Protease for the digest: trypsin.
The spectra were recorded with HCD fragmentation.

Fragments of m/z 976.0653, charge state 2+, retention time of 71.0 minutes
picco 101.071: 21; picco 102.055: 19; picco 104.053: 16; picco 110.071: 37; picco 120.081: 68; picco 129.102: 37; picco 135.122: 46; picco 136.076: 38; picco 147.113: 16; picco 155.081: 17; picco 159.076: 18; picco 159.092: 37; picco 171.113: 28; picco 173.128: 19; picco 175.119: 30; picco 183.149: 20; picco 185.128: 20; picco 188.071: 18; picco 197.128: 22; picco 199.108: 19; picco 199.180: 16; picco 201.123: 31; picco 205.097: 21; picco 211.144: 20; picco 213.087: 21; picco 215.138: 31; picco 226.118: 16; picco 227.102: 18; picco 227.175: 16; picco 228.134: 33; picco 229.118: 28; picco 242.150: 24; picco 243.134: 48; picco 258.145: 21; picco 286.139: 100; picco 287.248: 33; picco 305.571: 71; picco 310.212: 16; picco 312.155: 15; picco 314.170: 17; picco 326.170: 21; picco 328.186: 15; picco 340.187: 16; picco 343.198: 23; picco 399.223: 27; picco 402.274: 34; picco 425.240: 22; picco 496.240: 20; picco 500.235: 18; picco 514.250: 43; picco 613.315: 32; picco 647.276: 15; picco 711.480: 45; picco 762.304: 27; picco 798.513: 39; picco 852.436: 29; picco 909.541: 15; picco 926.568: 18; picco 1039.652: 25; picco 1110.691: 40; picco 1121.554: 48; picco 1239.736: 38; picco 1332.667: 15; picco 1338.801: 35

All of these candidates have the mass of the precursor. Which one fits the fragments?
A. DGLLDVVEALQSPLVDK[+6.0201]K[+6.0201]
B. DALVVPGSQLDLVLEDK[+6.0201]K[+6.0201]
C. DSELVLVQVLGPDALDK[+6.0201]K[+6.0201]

Option A. The b and y ion matches total 13 for A, 3 for B and 2 for C.

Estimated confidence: confident, 99%
Labelled peaks: 101.071 = immonium Q; 102.055 = immonium E; 135.122 = y1-H2O; 258.145 = a3; 286.139 = b3; 287.248 = y2; 310.212 = internal PLV; 314.170 = internal DVV; 328.186 = internal LDV; 399.223 = b4; 402.274 = y3; 425.240 = internal PLVD; 496.240 = b5-H2O; 514.250 = b5; 613.315 = b6; 711.480 = y6; 798.513 = y7; 909.541 = y8-NH3; 926.568 = y8; 1039.652 = y9; 1110.691 = y10; 1239.736 = y11; 1338.801 = y12